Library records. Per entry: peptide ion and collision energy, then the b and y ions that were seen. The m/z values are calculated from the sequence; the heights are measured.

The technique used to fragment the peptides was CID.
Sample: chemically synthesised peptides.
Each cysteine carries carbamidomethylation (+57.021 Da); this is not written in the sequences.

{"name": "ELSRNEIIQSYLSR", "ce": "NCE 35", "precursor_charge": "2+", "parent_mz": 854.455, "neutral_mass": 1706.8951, "peak_mz": [375.235,486.267,538.298,585.809,600.310,625.330,667.341,689.875,729.353,733.392,753.389,789.934,842.437,866.473,955.521,979.557,1083.579,1108.600,1170.611,1222.643,1333.675,1446.759,1533.791], "intensity": [3,6,9,1,6,17,2,5,23,10,23,100,10,27,16,45,15,11,7,30,12,8,11], "label": ["y3","b4","y4","b10(2+)","b5","y5","b11(2+)","y11(2+)","b6","y12(2+)","y6","y13(2+)","b7","y7","b8","y8","b9","y9","b10","y10","b11","b12","b13"]}

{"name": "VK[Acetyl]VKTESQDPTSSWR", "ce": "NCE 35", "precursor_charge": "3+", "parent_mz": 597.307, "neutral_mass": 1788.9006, "peak_mz": [270.181,361.198,367.185,369.250,407.737,424.698,448.230,471.766,488.728,497.345,529.280,532.244,535.262,577.806,628.330,636.310,647.289,671.846,711.336,715.362,727.435,733.363,760.871,814.467,845.923,848.390,942.525,976.448,1057.552], "intensity": [15,3,46,7,3,11,6,14,3,1,100,2,17,4,3,15,1,2,10,11,7,85,31,6,5,24,9,1,29], "label": ["b2","y2","y6(2+)","b3","b7(2+)","y7(2+)","y3","b8(2+)","y8(2+)","b4","b9(2+)","y9(2+)","y4","b10(2+)","b11(2+)","y5","y11(2+)","b12(2+)","y12(2+)","b13(2+)","b6","y6","y13(2+)","b7","y14(2+)","y7","b8","y8","b9"]}

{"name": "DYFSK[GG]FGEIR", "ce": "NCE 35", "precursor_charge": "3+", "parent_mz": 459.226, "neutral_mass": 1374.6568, "peak_mz": [237.637,279.098,288.203,311.171,378.172,417.246,426.166,432.240,474.267,475.756,480.217,513.198,544.738,549.291,621.336,755.336], "intensity": [1,14,4,7,3,3,4,3,18,20,1,2,1,100,10,2], "label": ["y4(2+)","b2","y2","y5(2+)","b5(2+)","y3","b3","y6(2+)","y4","y7(2+)","b7(2+)","b4","b8(2+)","y8(2+)","y5","b5"]}

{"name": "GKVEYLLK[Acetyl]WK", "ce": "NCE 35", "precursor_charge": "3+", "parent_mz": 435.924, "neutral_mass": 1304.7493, "peak_mz": [147.113,186.124,252.152,285.192,289.153,308.694,333.192,345.695,365.237,402.237,414.235,446.768,487.289,503.298,511.289,560.824,577.298,580.329,616.382,690.382,729.466,803.466], "intensity": [3,9,8,1,3,53,33,71,16,73,7,4,47,100,2,5,29,7,97,46,5,4], "label": ["y1","b2","y3(2+)","b3","b5(2+)","y4(2+)","y2","b6(2+)","y5(2+)","b7(2+)","b4","y6(2+)","b8(2+)","y3","y7(2+)","y8(2+)","b5","b9(2+)","y4","b6","y5","b7"]}